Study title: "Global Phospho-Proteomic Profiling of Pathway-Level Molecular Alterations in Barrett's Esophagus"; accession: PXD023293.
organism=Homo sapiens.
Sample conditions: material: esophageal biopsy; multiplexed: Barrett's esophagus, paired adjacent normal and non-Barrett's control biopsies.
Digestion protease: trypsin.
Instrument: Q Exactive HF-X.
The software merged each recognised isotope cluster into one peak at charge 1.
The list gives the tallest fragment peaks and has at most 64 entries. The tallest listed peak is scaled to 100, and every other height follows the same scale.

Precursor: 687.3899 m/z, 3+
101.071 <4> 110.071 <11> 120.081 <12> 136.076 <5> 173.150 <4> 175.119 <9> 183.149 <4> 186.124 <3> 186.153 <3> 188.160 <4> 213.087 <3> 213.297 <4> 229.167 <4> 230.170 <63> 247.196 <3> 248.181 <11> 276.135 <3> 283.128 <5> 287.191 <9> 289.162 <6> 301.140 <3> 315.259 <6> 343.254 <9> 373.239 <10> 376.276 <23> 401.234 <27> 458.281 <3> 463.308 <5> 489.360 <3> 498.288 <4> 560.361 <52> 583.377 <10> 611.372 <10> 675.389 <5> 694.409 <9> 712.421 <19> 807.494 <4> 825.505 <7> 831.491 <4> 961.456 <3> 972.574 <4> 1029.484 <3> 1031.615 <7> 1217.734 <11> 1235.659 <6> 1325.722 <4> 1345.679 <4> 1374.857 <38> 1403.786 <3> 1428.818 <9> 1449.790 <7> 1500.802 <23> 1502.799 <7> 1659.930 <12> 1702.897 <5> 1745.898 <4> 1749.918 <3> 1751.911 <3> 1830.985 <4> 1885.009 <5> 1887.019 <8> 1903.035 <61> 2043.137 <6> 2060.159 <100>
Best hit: [+229.1629]-GNPITIFQERDPSK[+229.1629] (0.99)
Mods: a TMT 6/10/11-plex tag on the N-terminus and a TMT 6/10/11-plex tag on K14; Mass error: +0.5 ppm; Share of listed intensity explained: 59%; Bond coverage: 12 of 13; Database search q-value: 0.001; Source protein: Glyceraldehyde-3-phosphate dehydrogenase (GAPDH, P04406); Location: 71-84; Organism: Homo sapiens; Specificity: one end was not made by the enzyme; Residues whose order the peaks leave open: Q8-E9
Labelled peaks:
101.071 <4>[Q immonium] 110.071 <11>[unknown] 120.081 <12>[F immonium] 136.076 <5>[unknown] 173.150 <4>[unknown] 175.119 <9>[unknown] 183.149 <4>[unknown] 186.124 <3>[unknown] 186.153 <3>[unknown] 188.160 <4>[unknown] 213.087 <3>[unknown] 213.297 <4>[unknown] 229.167 <4>[unknown] 230.170 <63>[whole tag] 247.196 <3>[unknown] 248.181 <11>[unknown] 276.135 <3>[unknown] 283.128 <5>[unknown] 287.191 <9>[b1] 289.162 <6>[unknown] 301.140 <3>[unknown] 315.259 <6>[unknown] 343.254 <9>[unknown] 373.239 <10>[a2] 376.276 <23>[y1] 401.234 <27>[b2] 458.281 <3>[unknown] 463.308 <5>[y2] 489.360 <3>[unknown] 498.288 <4>[b3] 560.361 <52>[y3] 583.377 <10>[a4] 611.372 <10>[b4] 675.389 <5>[y4] 694.409 <9>[b5-H2O] 712.421 <19>[b5] 807.494 <4>[b6-H2O] 825.505 <7>[b6] 831.491 <4>[y5] 961.456 <3>[unknown] 972.574 <4>[b7] 1029.484 <3>[unknown] 1031.615 <7>[unknown] 1217.734 <11>[unknown] 1235.659 <6>[y8] 1325.722 <4>[unknown] 1345.679 <4>[unknown] 1374.857 <38>[unknown] 1403.786 <3>[unknown] 1428.818 <9>[unknown] 1449.790 <7>[y10] 1500.802 <23>[b11] 1502.799 <7>[unknown] 1659.930 <12>[y12] 1702.897 <5>[unknown] 1745.898 <4>[unknown] 1749.918 <3>[unknown] 1751.911 <3>[unknown] 1830.985 <4>[unknown] 1885.009 <5>[unknown] 1887.019 <8>[unknown] 1903.035 <61>[unknown] 2043.137 <6>[unknown] 2060.159 <100>[precursor]